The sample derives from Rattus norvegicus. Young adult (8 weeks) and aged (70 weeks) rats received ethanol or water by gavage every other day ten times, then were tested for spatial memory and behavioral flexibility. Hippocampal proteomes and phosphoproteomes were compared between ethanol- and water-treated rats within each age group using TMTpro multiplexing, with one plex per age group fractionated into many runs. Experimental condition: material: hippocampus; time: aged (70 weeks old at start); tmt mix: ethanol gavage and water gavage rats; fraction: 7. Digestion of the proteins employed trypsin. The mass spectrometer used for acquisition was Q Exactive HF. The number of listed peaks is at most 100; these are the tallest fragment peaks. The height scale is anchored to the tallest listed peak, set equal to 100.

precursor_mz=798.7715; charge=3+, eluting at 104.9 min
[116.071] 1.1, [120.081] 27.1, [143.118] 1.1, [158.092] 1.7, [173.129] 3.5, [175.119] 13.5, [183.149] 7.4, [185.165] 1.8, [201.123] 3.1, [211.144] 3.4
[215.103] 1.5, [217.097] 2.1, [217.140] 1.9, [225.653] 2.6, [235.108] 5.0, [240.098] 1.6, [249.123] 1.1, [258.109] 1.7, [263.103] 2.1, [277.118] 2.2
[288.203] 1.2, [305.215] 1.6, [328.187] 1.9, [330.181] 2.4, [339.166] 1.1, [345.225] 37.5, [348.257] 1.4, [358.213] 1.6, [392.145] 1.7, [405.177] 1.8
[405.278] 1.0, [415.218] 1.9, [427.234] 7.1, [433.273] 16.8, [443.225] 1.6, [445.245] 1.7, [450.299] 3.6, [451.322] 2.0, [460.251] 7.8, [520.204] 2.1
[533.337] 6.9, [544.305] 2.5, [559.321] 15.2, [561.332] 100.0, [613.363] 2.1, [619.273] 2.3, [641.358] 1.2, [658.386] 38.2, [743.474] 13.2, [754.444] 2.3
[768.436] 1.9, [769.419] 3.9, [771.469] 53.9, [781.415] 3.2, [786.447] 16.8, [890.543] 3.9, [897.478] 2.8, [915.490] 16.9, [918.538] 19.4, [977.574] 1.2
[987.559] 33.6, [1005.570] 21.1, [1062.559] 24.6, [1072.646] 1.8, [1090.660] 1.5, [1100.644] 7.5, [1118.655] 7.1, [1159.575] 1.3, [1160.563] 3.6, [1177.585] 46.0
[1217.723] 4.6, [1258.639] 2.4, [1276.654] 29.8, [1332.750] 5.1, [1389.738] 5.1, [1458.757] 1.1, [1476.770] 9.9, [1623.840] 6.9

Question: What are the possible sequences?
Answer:
1. [TMTpro]-QQPLFSLVDFEQVVDGIR - 99%

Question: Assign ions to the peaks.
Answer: 120.08 = imm(F) | 158.09 = y1-NH3+ | 173.13 = int SL-CO | 175.12 = y1+ | 183.15 = int PL-CO | 201.12 = int SL | 211.14 = int PL | 215.10 = int VD | 217.10 = int FS-H2O | 235.11 = int FS | 240.10 = int EQ-H2O | 249.12 = int FE-CO | 258.11 = int EQ | 263.10 = int DF | 277.12 = int FE | 288.20 = y2+ | 305.22 = cleaved tag | 328.19 = int LVD | 345.23 = y3+ | 358.21 = int PLF | 392.15 = int DFE | 405.18 = int FEQ | 405.28 = a1+ | 415.22 = int SLVD | 433.27 = b1+ | 443.23 = y4-NH3+ | 445.25 = int PLFS | 460.25 = y4+ | 520.20 = int DFEQ | 533.34 = a2+ | 544.31 = b2-NH3+ | 559.32 = y5+ | 561.33 = b2+ | 641.36 = b3-NH3+ | 658.39 = b3+ | 743.47 = a4+ | 754.44 = b4-NH3+ | 768.44 = y7-H2O+ | 769.42 = y7-NH3+ | 771.47 = b4+ | 786.45 = y7+ | 890.54 = a5+ | 897.48 = y8-H2O+ | 915.49 = y8+ | 918.54 = b5+ | 977.57 = a6+ | 987.56 = b6-H2O+ | 1005.57 = b6+ | 1062.56 = y9+ | 1090.66 = a7+ | 1100.64 = b7-H2O+ | 1118.66 = b7+ | 1159.58 = y10-H2O+ | 1160.56 = y10-NH3+ | 1177.59 = y10+ | 1217.72 = b8+ | 1258.64 = y11-H2O+ | 1276.65 = y11+ | 1332.75 = b9+ | 1389.74 = y12+ | 1458.76 = y13-H2O+ | 1476.77 = y13+ | 1623.84 = y14+

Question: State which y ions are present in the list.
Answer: y1, y2, y3, y4, y5, y7, y8, y9, y10, y11, y12, y13 and y14.

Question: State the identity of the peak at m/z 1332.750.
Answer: The peak at m/z 1332.750 belongs to b9+, i.e. the first 9 residues (QQPLFSLVD), charge 1+.

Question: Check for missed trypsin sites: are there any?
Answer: Zero.

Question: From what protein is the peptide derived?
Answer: Gamma-tubulin complex component (Tubgcp4, A6HPM6), residues 316 to 333 (shared; other genes: 1).